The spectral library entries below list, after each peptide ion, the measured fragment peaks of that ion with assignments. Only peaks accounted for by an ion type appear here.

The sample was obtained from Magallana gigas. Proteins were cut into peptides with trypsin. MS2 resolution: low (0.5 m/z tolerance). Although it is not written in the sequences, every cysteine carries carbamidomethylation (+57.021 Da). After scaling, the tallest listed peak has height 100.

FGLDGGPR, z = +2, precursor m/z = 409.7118
205.14 31 b2
272.27 17 y2
318.30 19 b3
386.36 69 y4
387.38 12 y4 13C
400.88 60 precursor-H2O^2
433.24 39 b4
501.28 100 y5
502.28 12 y5 13C
614.35 60 y6
671.37 37 y7
Match confidence: 0.99

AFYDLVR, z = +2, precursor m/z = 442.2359
175.11 2 y1
191.07 20 a2
219.09 25 b2
274.23 4 y2
333.32 3 y5^2
382.21 6 b3
387.31 2 y3
406.88 5 y6^2
497.16 3 b4
502.28 14 y4
503.30 3 y4 13C
610.16 5 b5
665.37 100 y5
666.36 26 y5 13C
709.47 4 b6
Match confidence: 0.99

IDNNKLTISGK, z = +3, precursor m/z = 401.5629
187.08 3 y2-NH3
229.09 11 b2
253.35 3 y5^2
291.16 9 y3
349.75 6 b6^2
386.27 5 y4-H2O
395.48 16 precursor-H2O^3
487.85 60 y9^2
505.26 19 y5
506.26 5 y5 13C
545.42 100 y10^2
585.26 5 b5
698.36 3 b6
Match confidence: 0.99